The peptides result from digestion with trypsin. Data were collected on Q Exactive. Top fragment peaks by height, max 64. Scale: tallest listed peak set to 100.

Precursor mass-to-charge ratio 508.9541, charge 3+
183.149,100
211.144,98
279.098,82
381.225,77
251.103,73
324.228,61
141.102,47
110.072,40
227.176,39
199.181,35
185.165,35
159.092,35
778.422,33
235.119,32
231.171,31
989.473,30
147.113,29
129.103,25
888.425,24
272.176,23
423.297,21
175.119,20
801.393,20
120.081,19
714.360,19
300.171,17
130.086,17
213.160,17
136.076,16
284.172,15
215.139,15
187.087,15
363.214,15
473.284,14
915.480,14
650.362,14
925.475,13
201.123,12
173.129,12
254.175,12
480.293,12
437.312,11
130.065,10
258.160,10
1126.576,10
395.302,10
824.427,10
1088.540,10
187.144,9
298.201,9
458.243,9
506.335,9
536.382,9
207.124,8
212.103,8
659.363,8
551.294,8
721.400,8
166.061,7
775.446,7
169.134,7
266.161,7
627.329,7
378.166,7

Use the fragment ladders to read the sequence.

The precursor is at m/z 508.9541, its charge is 3+, and its neutral mass is 1523.840 Da.

y ladder as read from the C-terminus, with water plus a proton (19.018) as the base:
y1 147.113: +128.095 = K
y2 284.172: +137.059 = H
y3 381.225: +97.053 = P
y4 480.293: +99.068 = V
y5 627.329: +147.036 = M(+15.99)
y6 714.360: +87.031 = S
y7 801.393: +87.033 = S
y8 888.425: +87.032 = S
y9 989.473: +101.048 = T
y10 1088.540: +99.067 = V
From the last y ion up to MH+: 436.31 = a stretch of undetermined residues

b ladder (N-terminus first), start = proton (1.007):
b2 211.144: +210.137 = a mass that would fit L/I + P
b3 324.228: +113.084 = L/I
b4 437.312: +113.084 = L/I
b5 536.382: +99.070 = V

Putting the steps together: {210.137}LLVTSSSM[Oxidation]VPHK. This is not a full sequence. Any L could be I.

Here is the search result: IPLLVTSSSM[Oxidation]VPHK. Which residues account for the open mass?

IP weighs 210.137, for the gap of 210.137.
Its calculated mass is 1523.838 Da, and the precursor gives 1523.840.

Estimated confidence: 0.99
Peaks accounted for: y1 at 147.11; y2 at 284.17; y3 at 381.23; y4 at 480.29; y5 at 627.33; y6 at 714.36; y7 at 801.39; y8 at 888.43; y9 at 989.47; y10 at 1088.54; b2 at 211.14; b3 at 324.23; b4 at 437.31; b5 at 536.38; y1-H2O at 129.10; y1-NH3 at 130.09; y2-H2O at 266.16; y3-H2O at 363.21; y6-CH4SO at 650.36; y8-CH4SO at 824.43; y9-CH4SO at 925.48; a2 at 183.15; PLLV internal at 423.30; imm(H) at 110.07